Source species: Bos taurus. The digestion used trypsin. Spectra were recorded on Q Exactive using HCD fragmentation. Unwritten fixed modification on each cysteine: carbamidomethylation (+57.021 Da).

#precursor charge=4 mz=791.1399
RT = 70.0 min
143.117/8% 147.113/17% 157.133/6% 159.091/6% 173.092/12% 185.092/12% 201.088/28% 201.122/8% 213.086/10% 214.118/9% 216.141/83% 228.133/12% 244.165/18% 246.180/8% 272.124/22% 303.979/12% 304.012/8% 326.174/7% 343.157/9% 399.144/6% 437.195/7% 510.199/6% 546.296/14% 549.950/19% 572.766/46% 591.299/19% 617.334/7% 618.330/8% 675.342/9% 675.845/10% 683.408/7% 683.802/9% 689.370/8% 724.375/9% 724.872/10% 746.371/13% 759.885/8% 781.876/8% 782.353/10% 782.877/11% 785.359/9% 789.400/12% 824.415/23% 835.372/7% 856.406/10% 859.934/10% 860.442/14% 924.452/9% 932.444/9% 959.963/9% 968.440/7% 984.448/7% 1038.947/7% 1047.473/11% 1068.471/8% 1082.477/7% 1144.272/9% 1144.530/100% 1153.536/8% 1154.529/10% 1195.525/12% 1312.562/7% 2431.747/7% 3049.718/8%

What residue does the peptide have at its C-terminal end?
It is arginine (R).

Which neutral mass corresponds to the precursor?
(m/z − 1.00728) × 4 = 3160.530 Da.

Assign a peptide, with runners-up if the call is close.
AEAAEDLRPEAPVVQAAEAVPDGEEAGSVQR [high, 99%]

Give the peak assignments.
1144.530 [y11]; 572.766 [y11 2+]; 201.088 [b2]; 824.415 [b16 2+]; 272.124 [b3]; 860.442 [b17 2+ iso1]; 546.296 [y5]; 746.371 [y7]; 228.133 [int(VQ)]; 173.092 [a2]; 185.092 [int(PD-CO)]; 1047.473 [y10]; 675.845 [b13 2+ iso1]; 859.934 [b17 2+]; 856.406 [b8]; 724.872 [b14 2+]; 1154.529 [b11 iso1]; 213.086 [int(PD)]; 959.963 [b19 2+]; 932.444 [y9]; 343.157 [b4]; 924.452 [b18 2+]; 675.342 [b13 2+]; 1153.536 [b11]; 617.334 [y6]

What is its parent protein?
Coiled-coil domain containing 8 (CCDC8, Q5BIM6), residues 387 to 417 (shared; other genes: 1).

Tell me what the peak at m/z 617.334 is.
That's y6 at m/z 617.334, in other words the last 6 residues (AGSVQR), charge 1+.

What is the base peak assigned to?
For m/z 1144.530, the assignment is y11: the last 11 residues (PDGEEAGSVQR), charge 1+.

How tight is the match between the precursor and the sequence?
The computed m/z is 791.1391; the error is therefore +1.0 ppm.